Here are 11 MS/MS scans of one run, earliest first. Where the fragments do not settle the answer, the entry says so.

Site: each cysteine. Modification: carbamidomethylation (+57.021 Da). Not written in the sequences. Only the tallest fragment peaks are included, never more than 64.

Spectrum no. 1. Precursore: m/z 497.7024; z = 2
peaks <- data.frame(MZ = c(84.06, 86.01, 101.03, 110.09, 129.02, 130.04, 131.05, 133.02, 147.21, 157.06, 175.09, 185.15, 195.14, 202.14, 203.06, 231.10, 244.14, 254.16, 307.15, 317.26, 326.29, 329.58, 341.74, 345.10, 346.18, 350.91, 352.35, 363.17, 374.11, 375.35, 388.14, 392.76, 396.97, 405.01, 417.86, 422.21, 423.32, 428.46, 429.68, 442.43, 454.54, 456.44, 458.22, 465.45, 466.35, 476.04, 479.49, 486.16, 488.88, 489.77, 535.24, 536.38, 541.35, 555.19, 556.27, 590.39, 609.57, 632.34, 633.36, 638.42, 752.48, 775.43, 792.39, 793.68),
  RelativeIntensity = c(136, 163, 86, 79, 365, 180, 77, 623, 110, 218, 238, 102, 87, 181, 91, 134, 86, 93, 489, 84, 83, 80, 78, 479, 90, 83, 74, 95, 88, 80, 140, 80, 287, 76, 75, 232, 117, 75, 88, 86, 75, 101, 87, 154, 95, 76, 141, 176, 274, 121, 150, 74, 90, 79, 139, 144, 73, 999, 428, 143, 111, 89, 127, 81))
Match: DSCPLDCK
Confidence: good, 95%
Lower-ranked matches: -
Molecular formula: C38H63N11O16S2; Theoretical neutral mass: 993.3896 Da; Bonds covered: 6 of 7; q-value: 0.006
Peak identities:
86.01: imm(L/I)
129.02: y1-H2O
147.21: y1
175.09: a2
185.15: b2-H2O
203.06: b2
307.15: y2
345.10: b3-H2O
363.17: b3
422.21: y3
488.88: precursor-H2O^2
535.24: y4
555.19: b5-H2O
632.34: y5
633.36: y5 isotope
792.39: y6

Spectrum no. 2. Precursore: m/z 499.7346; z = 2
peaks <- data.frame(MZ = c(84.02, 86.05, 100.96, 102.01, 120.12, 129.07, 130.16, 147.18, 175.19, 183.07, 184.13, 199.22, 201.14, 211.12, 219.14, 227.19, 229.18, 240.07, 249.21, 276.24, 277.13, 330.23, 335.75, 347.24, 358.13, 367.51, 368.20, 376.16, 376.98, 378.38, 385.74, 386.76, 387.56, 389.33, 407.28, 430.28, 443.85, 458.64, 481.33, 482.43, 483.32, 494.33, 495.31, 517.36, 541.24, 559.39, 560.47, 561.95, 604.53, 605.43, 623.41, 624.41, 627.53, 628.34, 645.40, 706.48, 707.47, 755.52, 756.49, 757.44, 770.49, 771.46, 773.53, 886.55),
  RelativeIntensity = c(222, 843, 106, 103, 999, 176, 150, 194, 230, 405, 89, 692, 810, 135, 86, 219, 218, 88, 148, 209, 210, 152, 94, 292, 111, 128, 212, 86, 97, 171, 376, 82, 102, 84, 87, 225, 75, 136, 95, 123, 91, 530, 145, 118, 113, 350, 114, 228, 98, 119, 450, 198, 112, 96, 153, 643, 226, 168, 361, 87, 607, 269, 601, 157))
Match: EVFEM(+15.99)ATR
Confidence: good, 95%
Lower-ranked matches: -
Molecular formula: C42H67N11O15S; Theoretical neutral mass: 997.4539 Da; Bonds covered: 6 of 7; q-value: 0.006
Peak identities:
120.12: imm(F)
175.19: y1
201.14: a2
211.12: b2-H2O
229.18: b2
276.24: y2
330.23: y3-NH3
347.24: y3
376.16: b3
385.74: y6^2
494.33: y4
495.31: y4 isotope
623.41: y5
624.41: y5 isotope
770.49: y6
771.46: y6 isotope

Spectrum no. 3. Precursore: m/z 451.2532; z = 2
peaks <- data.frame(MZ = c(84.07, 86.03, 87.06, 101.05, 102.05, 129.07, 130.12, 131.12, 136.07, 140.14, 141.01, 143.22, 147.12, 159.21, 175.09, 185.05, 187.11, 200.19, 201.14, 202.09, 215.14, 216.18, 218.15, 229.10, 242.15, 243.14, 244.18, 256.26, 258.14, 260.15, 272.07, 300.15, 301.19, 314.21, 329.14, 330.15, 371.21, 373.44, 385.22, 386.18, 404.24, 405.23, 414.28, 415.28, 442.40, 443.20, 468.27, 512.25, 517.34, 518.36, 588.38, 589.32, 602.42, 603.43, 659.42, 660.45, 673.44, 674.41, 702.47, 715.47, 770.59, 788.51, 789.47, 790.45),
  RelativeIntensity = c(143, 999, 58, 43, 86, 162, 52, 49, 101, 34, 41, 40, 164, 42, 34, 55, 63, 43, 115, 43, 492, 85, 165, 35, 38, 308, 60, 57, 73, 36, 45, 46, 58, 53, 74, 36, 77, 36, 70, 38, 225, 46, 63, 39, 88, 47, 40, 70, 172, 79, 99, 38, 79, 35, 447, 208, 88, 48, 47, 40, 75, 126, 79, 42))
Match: LEAALGEAK
Confidence: firm, 98%
Lower-ranked matches: -
Molecular formula: C39H68N10O14; Theoretical neutral mass: 900.4916 Da; Bonds covered: 7 of 8; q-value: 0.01
Peak identities:
129.07: y1-H2O
147.12: y1
200.19: y2-H2O
201.14: y2-NH3
215.14: a2
218.15: y2
243.14: b2
314.21: b3
385.22: b4
404.24: y4
405.23: y4 isotope
442.40: precursor-H2O^2
517.34: y5
518.36: y5 isotope
588.38: y6
589.32: y6 isotope
659.42: y7
660.45: y7 isotope
788.51: y8
789.47: y8 isotope

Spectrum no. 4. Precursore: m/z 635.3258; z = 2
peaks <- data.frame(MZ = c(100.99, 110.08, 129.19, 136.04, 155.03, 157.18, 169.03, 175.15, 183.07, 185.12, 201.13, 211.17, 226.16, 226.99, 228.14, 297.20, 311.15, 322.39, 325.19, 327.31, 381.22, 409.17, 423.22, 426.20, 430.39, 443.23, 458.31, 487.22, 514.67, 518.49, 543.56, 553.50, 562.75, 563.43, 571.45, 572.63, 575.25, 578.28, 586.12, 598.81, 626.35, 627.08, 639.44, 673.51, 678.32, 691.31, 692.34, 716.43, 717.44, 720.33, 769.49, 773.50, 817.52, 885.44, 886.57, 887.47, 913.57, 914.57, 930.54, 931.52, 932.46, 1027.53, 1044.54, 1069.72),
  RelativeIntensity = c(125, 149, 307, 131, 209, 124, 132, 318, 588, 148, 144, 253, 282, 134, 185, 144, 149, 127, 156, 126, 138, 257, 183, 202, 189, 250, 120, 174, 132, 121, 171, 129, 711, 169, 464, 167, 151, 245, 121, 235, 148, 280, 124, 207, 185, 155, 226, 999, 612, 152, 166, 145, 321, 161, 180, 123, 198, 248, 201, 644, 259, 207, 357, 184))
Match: GAPLNTPVTEDR
Confidence: good, 90%
Lower-ranked matches: -
Molecular formula: C53H88N16O20; Theoretical neutral mass: 1268.6361 Da; Bonds covered: 6 of 11; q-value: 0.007
Peak identities:
129.19: b2
157.18: y1-H2O
175.15: y1
226.16: b3
571.45: y10^2
626.35: precursor-H2O^2
716.43: y6
817.52: y7
931.52: y8
932.46: y8 isotope
1027.53: y9-NH3
1044.54: y9

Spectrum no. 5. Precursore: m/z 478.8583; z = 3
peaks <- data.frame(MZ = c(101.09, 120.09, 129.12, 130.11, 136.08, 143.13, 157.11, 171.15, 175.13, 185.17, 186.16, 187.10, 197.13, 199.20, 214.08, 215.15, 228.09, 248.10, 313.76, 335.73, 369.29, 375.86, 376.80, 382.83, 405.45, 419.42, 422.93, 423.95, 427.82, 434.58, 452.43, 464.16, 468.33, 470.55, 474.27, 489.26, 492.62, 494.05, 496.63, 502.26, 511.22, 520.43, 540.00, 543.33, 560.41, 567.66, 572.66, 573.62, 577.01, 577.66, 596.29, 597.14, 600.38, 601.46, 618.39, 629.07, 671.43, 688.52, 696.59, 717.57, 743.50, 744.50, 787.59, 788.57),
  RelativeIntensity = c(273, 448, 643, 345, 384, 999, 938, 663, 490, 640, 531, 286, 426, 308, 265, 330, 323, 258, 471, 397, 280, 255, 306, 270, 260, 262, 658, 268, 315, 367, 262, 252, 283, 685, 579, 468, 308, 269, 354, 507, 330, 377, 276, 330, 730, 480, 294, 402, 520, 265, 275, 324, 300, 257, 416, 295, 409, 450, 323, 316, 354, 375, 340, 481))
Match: no reliable match

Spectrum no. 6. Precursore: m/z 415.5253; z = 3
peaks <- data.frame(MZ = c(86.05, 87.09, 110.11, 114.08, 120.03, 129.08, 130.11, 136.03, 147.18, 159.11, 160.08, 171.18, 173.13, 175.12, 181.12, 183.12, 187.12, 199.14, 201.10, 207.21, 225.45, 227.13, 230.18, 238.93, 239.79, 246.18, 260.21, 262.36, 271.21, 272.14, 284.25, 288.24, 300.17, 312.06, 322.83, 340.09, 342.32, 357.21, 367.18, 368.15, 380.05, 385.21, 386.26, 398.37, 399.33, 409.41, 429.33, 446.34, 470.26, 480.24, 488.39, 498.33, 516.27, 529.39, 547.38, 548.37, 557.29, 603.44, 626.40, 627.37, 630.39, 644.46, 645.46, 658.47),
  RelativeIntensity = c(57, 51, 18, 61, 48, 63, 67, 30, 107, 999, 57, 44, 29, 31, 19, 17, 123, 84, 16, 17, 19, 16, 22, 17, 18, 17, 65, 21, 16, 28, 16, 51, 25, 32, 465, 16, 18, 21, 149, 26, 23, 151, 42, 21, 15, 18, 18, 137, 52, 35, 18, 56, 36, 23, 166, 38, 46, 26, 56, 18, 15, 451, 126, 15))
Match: NSGAGSGGGGPGGAGGK
Confidence: tentative, 45%
Lower-ranked matches: -
Peak identities:
147.18: y1
187.12: y2-NH3
322.83: b9^2
446.34: y6

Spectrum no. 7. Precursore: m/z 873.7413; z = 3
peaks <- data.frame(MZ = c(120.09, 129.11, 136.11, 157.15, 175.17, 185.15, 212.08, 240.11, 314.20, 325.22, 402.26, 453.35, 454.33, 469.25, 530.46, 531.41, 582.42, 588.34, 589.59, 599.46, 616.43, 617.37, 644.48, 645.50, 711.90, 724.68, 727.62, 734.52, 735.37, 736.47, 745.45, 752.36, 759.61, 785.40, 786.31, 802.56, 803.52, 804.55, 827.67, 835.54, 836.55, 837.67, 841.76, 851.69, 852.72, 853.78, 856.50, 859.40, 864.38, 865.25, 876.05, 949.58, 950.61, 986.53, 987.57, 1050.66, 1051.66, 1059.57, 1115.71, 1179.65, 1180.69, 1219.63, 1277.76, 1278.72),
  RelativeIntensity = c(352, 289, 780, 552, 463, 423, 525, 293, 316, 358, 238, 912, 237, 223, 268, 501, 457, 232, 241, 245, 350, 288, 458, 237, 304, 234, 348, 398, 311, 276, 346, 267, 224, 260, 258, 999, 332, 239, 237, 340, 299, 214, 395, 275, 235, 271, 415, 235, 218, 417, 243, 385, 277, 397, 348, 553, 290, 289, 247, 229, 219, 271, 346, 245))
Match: AIEIDNKCDFAYETM(+15.99)GTIEVQR
Confidence: firm, 99%
Lower-ranked matches: -
Molecular formula: C111H175N29O40S2; Theoretical neutral mass: 2618.1993 Da; Bonds covered: 13 of 21; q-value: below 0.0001
Peak identities:
120.09: imm(F)
136.11: imm(Y)
157.15: a2 or y1-H2O
175.17: y1
185.15: b2
314.20: b3
402.26: y3
530.46: b9^2
531.41: y4
644.48: y5
645.50: y5 isotope
711.90: b12-H2O^2
745.45: y6
785.40: b13^2
802.56: y7
803.52: y7 isotope
949.58: y8
950.61: y8 isotope
1050.66: y9
1051.66: y9 isotope
1059.57: b9
1179.65: y10
1277.76: b11
1278.72: b11 isotope

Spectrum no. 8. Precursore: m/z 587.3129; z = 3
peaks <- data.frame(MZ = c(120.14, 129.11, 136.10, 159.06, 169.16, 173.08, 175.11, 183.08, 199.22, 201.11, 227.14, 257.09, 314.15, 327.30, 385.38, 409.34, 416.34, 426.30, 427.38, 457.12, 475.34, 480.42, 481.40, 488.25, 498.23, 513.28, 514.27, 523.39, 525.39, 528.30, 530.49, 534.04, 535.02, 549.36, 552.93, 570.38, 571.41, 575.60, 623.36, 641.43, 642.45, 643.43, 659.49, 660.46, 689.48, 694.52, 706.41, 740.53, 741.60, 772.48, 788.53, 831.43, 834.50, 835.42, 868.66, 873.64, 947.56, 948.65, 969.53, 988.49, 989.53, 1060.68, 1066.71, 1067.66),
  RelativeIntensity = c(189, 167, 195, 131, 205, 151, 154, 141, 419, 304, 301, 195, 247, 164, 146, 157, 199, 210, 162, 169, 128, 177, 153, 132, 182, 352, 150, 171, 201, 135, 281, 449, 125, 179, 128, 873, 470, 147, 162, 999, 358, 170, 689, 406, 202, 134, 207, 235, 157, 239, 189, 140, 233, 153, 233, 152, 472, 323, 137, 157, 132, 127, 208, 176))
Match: VTKEQWDTIEELIR
Confidence: good, 90%
Lower-ranked matches: -
Molecular formula: C78H126N20O26; Theoretical neutral mass: 1758.9152 Da; Bonds covered: 5 of 13; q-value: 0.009
Peak identities:
159.06: imm(W)
175.11: y1
183.08: b2-H2O
201.11: b2
530.49: y4
659.49: y5
772.48: y6 or b6
873.64: y7
988.49: b8 or y8

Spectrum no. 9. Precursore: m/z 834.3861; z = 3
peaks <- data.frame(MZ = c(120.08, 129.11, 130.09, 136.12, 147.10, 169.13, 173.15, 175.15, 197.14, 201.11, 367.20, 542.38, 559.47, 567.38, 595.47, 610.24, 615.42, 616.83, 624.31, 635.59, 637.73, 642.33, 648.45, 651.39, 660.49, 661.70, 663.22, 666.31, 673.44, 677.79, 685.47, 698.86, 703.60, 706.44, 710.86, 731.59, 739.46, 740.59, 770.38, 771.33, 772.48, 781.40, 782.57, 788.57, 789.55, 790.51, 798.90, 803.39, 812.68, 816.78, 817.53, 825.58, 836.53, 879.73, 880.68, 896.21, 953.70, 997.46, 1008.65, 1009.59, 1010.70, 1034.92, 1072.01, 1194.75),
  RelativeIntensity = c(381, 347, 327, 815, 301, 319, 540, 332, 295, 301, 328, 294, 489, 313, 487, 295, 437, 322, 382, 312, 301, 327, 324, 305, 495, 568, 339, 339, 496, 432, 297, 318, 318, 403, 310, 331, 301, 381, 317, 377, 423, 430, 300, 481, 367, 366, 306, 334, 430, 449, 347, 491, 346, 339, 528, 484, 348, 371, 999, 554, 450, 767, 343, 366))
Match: SLSSGYASFDYEDAGYQTAELVK
Confidence: good, 90%
Lower-ranked matches: -
Molecular formula: C111H161N25O41; Theoretical neutral mass: 2500.1282 Da; Bonds covered: 8 of 22; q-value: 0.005
Peak identities:
120.08: imm(F)
136.12: imm(Y)
147.10: y1
173.15: a2
542.38: y5-NH3
559.47: y5
595.47: b6
660.49: y6
788.57: y7
1008.65: y9
1009.59: y9 isotope
1072.01: b20^2
1194.75: y11

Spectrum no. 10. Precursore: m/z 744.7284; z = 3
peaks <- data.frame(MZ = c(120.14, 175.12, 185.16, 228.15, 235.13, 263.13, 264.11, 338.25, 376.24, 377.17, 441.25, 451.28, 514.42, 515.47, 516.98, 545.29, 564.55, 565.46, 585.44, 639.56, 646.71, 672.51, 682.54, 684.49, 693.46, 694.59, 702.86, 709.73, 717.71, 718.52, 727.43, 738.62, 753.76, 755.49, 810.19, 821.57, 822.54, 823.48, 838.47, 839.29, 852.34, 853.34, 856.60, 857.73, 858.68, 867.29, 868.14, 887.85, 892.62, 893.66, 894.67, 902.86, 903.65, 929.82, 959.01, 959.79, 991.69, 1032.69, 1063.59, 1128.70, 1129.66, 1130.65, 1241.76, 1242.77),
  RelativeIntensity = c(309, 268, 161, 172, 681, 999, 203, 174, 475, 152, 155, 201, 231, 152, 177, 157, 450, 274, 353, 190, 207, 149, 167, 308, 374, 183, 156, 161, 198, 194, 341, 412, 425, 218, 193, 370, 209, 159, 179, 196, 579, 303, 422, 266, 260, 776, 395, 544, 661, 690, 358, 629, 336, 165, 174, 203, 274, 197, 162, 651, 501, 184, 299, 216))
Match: INLLSHDYGDIVAQELLYR
Confidence: firm, 98%
Lower-ranked matches: -
Molecular formula: C101H158N26O31; Theoretical neutral mass: 2231.1586 Da; Bonds covered: 10 of 18; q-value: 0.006
Peak identities:
175.12: y1
228.15: b2
338.25: y2
451.28: y3
564.55: y4
693.46: y5
694.59: y5 isotope
821.57: y6
822.54: y6 isotope
892.62: y7
991.69: y8
1128.70: b10
1129.66: b10 isotope
1241.76: b11
1242.77: b11 isotope

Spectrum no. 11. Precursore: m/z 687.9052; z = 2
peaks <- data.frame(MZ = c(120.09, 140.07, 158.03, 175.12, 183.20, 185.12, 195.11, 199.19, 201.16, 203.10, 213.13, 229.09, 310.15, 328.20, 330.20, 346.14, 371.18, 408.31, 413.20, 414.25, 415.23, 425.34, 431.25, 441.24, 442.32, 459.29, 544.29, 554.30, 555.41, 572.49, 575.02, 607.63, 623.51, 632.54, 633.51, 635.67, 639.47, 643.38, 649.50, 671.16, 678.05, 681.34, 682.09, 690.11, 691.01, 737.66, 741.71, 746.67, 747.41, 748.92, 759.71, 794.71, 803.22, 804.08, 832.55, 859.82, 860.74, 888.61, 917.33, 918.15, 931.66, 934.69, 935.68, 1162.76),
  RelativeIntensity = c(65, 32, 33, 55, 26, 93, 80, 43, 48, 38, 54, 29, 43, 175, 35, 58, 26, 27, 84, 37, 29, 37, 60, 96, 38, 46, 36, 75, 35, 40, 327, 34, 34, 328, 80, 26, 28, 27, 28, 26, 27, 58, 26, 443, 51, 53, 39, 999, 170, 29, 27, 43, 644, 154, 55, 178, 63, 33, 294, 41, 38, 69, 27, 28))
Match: unknown

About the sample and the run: Digest: trypsin. Which instrument? Orbitrap Eclipse. Expect fragment mass errors of up to 0.5 m/z.